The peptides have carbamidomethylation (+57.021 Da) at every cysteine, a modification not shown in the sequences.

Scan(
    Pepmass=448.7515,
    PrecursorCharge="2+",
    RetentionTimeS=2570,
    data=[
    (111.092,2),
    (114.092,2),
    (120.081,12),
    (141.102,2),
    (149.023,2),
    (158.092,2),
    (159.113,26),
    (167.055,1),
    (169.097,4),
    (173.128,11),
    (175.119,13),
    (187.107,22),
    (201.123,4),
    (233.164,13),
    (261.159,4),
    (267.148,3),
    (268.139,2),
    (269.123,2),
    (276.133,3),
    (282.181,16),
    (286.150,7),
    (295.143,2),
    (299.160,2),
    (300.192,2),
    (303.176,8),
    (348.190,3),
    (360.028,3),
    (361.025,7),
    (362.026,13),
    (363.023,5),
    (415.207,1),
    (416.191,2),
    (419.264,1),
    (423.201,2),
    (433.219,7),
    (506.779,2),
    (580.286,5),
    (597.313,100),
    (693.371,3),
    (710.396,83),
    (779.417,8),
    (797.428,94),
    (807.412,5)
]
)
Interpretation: VSLFFQR (99%)
Mods: none; Chemical formula: C43H65N11O10; Calculated mass: 895.4916 Da; Backbone bonds with an ion: 5 of 6; Source protein: Procollagen-lysine,2-oxoglutarate 5-dioxygenase 1 (PLOD1, Q02809); Position in protein: 301-307; Organism: Homo sapiens; Order not fixed by the main ion series: none
Labelled peaks: y4 at 597.313 | y6 at 797.428 | y5 at 710.396 | a2 at 159.113 | b2 at 187.107 | b3-H2O at 282.181 | y1 at 175.119 | int(LF-CO) at 233.164 | immonium F at 120.081 | int(SL-CO) at 173.128 | y2 at 303.176 | y6-H2O at 779.417 | y2-NH3 at 286.150 | y3-NH3 at 433.219 | y4-NH3 at 580.286 | int(LF) at 261.159 | b2-H2O at 169.097 | int(SL) at 201.123 | int(FQ) at 276.133 | int(FF-CO) at 267.148 | y5-NH3 at 693.371 | int(SLF) at 348.190 | int(FFQ) at 423.201 | y4^2 at 299.160 | int(FF) at 295.143 | y1-NH3 at 158.092 | b3 at 300.192

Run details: The biological source of the sample is Homo sapiens. Spectra were acquired by HCD fragmentation.